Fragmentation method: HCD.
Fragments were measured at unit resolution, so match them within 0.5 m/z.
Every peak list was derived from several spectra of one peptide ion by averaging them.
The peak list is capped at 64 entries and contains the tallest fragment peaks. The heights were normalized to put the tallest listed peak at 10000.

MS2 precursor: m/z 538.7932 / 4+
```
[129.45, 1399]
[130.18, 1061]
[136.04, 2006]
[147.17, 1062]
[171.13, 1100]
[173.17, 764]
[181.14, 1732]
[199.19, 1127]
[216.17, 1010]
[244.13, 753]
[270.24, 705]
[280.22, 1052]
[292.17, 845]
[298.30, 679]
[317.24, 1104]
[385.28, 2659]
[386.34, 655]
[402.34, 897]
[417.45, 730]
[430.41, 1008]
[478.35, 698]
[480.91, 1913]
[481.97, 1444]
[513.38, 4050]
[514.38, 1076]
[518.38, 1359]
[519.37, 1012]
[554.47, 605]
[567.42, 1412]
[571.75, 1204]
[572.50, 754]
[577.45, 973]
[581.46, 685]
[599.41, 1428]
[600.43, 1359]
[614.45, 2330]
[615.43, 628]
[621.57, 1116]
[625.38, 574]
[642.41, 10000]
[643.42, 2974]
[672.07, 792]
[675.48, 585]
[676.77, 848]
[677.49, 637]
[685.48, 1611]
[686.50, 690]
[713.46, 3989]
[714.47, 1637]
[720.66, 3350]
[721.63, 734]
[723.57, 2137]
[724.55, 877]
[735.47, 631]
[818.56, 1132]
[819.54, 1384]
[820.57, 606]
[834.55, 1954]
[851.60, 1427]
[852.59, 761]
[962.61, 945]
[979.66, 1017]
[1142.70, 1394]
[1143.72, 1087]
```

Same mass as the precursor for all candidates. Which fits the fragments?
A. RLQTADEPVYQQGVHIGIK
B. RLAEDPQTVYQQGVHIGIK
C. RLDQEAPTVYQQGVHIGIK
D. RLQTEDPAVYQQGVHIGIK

C, i.e. RLDQEAPTVYQQGVHIGIK. Matches (b and y ions) = 15 for A, 16 for B, 21 for C and 14 for D.

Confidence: 0.99
Assignments:
* 147.17 = y1
* 317.24 = y3
* 430.41 = y4
* 567.42 = y5
* 723.57 = y7
* 851.60 = y8
* 979.66 = y9
* 1142.70 = y10
* 621.57 = y11++
* 672.07 = y12++
* 720.66 = y13++
* 480.91 = y13+++
* 270.24 = b2
* 385.28 = b3
* 513.38 = b4
* 642.41 = b5
* 713.46 = b6
* 130.18 = y1-NH3
* 834.55 = y8-NH3
* 962.61 = y9-NH3
* 625.38 = b5-NH3
* 614.45 = a5
* 685.48 = a6
* 386.34 = b3 iso1
* 514.38 = b4 iso1
* 643.42 = b5 iso1
* 714.47 = b6 iso1
* 724.55 = y7 iso1
* 852.59 = y8 iso1
* 1143.72 = y10 iso1